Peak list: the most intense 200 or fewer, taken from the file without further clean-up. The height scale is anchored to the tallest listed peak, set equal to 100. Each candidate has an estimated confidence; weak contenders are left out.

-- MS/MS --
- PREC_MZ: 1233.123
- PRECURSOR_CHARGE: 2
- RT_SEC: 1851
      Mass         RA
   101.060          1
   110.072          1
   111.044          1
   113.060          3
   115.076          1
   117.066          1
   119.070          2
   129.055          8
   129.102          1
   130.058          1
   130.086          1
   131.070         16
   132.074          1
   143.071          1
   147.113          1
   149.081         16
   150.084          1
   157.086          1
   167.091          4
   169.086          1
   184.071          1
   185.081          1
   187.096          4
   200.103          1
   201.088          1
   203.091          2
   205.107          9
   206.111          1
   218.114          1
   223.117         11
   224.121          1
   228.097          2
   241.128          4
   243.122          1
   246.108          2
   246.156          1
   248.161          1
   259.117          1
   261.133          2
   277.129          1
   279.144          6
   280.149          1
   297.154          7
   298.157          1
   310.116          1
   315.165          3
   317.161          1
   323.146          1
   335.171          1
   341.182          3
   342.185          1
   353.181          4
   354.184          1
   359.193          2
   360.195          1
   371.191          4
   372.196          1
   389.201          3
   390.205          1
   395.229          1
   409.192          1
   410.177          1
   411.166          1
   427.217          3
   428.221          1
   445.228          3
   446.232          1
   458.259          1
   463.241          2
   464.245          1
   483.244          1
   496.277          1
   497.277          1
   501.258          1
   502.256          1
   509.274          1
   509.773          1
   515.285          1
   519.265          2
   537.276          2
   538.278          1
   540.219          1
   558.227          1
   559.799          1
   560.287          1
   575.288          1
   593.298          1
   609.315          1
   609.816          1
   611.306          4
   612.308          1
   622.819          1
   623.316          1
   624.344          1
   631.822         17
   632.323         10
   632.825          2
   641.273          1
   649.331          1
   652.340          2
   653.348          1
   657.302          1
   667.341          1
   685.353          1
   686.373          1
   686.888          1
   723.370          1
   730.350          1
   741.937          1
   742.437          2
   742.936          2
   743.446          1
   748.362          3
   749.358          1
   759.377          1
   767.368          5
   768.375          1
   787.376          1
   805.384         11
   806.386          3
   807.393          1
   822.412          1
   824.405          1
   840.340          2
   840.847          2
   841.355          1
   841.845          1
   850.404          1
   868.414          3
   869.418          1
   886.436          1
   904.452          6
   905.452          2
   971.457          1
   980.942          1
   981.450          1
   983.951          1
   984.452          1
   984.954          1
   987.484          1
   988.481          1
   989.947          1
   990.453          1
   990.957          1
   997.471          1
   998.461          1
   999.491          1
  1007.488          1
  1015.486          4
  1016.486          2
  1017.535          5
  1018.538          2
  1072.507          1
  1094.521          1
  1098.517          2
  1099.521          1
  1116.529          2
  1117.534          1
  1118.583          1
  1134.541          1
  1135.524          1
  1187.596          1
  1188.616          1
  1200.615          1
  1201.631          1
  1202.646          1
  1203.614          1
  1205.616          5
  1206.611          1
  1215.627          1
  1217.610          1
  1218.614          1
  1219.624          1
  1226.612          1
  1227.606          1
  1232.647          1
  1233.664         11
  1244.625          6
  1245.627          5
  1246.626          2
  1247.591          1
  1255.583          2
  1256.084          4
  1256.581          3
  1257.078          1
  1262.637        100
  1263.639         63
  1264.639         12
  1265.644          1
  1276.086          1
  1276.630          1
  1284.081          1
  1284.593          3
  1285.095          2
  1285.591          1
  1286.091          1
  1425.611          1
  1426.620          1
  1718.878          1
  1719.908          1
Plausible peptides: {"LTSGTTEANAWKSTLVGHDTFTK": "good, 90%"}
Formula: C108H169N29O37; Explained intensity: 11%; Bonds covered: 12 of 22; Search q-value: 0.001; Protein match: Streptavidin (P22629); Measured neutral mass: 2464.231 Da; Order not shown by the fragments: L1-G4, T5-K12
Ion assignments: 147.113 (y1); 248.161 (y2); 395.229 (y3); 496.277 (y4); 611.306 (y5); 748.362 (y6); 805.384 (y7); 904.452 (y8); 1017.535 (y9); 1118.583 (y10); 1205.616 (y11); 359.193 (b4); 129.102 (y1-H2O); 130.086 (y1-NH3); 593.298 (y5-H2O); 730.350 (y6-H2O); 787.376 (y7-H2O); 886.436 (y8-H2O); 1187.596 (y11-H2O); 341.182 (b4-H2O); 822.412 (b16-NH3++); 110.072 (imm(H)); 342.185 (b4-H2O 13C); 360.195 (b4 13C); 497.277 (y4 13C); 612.308 (y5 13C); 806.386 (y7 13C); 807.393 (y7 13C2); 905.452 (y8 13C); 1018.538 (y9 13C); 1206.611 (y11 13C)

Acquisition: Sample source (organism): Homo sapiens. Digestion: trypsin. Instrument: Q Exactive (fragmentation by HCD).